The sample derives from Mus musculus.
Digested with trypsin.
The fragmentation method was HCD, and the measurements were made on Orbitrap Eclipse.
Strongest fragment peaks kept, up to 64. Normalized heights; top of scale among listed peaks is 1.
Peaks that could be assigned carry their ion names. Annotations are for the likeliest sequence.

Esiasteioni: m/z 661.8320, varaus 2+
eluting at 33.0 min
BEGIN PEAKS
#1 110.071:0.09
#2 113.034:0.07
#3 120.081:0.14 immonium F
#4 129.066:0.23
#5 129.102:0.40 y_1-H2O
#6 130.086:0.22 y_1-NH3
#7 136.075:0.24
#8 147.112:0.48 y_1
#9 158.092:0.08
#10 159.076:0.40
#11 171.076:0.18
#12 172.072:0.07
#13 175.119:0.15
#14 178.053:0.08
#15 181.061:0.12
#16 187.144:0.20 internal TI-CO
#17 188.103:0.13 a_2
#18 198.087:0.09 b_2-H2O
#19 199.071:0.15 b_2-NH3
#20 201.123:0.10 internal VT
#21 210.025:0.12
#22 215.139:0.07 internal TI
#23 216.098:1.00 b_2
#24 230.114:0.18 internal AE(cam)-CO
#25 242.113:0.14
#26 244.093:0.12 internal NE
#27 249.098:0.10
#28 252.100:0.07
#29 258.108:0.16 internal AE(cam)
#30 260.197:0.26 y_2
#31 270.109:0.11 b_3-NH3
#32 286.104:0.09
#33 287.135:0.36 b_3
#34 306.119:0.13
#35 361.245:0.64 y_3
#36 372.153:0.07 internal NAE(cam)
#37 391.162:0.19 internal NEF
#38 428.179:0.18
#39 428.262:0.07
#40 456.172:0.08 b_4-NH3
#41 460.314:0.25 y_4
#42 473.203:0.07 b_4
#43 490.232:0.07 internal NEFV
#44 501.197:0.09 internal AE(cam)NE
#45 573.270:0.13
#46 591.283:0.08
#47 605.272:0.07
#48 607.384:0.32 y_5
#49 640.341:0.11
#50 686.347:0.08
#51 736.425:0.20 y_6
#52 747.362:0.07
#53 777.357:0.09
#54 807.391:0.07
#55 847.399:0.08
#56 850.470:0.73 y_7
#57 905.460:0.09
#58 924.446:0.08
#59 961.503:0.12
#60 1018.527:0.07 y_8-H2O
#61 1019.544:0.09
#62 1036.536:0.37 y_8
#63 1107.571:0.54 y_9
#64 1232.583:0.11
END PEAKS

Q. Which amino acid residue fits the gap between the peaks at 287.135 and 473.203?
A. The residue mass of glutamate (E) with carbamidomethylation is 186.064, which matches the gap of 186.068.

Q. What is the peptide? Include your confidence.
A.
#1 TNAE(cam)NEFVTIK | 90%

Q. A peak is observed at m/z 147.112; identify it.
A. m/z 147.112 = y_1; the last residue (K), charge 1+.